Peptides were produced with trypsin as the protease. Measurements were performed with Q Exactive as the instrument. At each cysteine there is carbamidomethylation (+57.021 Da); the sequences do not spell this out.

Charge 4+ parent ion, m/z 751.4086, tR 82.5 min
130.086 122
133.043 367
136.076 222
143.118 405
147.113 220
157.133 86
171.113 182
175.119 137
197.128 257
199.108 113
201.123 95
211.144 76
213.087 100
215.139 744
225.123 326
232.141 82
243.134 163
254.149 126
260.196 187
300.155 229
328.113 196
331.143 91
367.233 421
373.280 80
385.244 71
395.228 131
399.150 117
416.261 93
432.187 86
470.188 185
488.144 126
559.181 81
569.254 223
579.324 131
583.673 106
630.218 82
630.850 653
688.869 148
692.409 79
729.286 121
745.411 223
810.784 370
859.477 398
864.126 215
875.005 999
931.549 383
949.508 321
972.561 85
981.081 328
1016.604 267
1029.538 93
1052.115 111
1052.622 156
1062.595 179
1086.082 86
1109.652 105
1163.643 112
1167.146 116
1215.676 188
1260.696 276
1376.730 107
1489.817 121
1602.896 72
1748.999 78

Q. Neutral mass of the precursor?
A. 3001.605 Da, from (m/z − 1.00728) × 4.

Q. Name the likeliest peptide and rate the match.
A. ELGICPDDAAVIPIKNNRFYTIEILK [secure, 99%]

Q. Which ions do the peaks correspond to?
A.
m/z 130.086: y1-NH3
m/z 133.043: immonium C(cam)
m/z 136.076: immonium Y
m/z 143.118: int LG-CO
m/z 147.113: y1
m/z 171.113: int LG
m/z 211.144: int IP
m/z 213.087: int PD
m/z 215.139: a2
m/z 225.123: b2-H2O
m/z 243.134: b2
m/z 260.196: y2
m/z 300.155: b3
m/z 328.113: int PDD
m/z 331.143: int GIC
m/z 373.280: y3
m/z 395.228: b4-H2O
m/z 399.150: int PDDA
m/z 470.188: int PDDAA
m/z 488.144: int CPDD
m/z 569.254: int PDDAAV
m/z 583.673: y14^3
m/z 810.784: y21^3
m/z 864.126: y22^3
m/z 875.005: y14^2
m/z 931.549: y15^2
m/z 972.561: y16-NH3^2
m/z 981.081: y16^2
m/z 1016.604: y17^2
m/z 1052.115: y18^2
m/z 1052.622: y18^2 isotope
m/z 1167.146: y20^2
m/z 1215.676: y21^2
m/z 1748.999: y14

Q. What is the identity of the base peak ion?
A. For m/z 875.005, the assignment is y14^2: the last 14 residues (PIKNNRFYTIEILK), charge 2+.

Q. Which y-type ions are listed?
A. y1, y2, y3, y14, y15, y16, y17, y18, y20, y21 and y22.